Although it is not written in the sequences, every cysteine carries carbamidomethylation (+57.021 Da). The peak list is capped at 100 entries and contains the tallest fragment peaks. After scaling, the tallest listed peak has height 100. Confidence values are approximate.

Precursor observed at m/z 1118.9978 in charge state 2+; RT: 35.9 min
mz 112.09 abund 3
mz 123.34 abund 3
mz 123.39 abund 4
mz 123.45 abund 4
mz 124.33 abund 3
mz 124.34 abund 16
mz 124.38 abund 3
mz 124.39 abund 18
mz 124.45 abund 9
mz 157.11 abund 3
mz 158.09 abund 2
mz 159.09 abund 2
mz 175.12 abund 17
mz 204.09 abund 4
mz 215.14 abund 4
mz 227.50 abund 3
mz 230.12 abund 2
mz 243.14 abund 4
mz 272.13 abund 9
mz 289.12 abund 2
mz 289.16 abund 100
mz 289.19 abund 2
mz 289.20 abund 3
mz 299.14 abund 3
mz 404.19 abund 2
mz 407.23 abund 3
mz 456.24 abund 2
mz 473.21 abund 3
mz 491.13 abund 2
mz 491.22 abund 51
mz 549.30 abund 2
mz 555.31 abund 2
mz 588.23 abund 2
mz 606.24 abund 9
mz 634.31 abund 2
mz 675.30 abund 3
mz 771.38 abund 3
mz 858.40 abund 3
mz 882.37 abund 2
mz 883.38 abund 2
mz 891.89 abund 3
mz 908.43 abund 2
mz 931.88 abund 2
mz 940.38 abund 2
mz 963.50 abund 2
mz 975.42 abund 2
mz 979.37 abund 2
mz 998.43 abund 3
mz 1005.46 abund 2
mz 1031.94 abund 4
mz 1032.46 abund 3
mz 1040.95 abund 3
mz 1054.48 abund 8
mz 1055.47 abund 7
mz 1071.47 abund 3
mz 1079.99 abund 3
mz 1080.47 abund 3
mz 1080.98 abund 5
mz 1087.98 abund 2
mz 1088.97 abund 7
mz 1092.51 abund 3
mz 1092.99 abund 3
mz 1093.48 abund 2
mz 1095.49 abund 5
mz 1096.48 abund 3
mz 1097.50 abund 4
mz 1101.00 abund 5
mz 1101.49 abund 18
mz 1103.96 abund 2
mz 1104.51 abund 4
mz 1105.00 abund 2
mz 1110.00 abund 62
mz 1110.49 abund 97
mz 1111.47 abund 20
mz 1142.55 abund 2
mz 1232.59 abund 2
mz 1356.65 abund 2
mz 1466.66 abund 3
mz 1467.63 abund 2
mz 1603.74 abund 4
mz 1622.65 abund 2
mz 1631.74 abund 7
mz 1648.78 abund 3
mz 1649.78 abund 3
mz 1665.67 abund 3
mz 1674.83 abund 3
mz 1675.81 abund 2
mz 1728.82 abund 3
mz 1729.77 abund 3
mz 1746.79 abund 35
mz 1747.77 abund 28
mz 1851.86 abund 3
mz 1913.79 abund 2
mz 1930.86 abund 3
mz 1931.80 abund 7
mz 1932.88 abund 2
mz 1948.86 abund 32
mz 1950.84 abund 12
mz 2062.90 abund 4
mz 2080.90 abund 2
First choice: unknown
Measured neutral mass: 2235.981 Da

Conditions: Origin (species): Bos taurus. Sample conditions: strain: Holstein; material: rumen epithelium. Digested with trypsin. For these measurements the instrument was Q Exactive HF and fragmentation was done by HCD.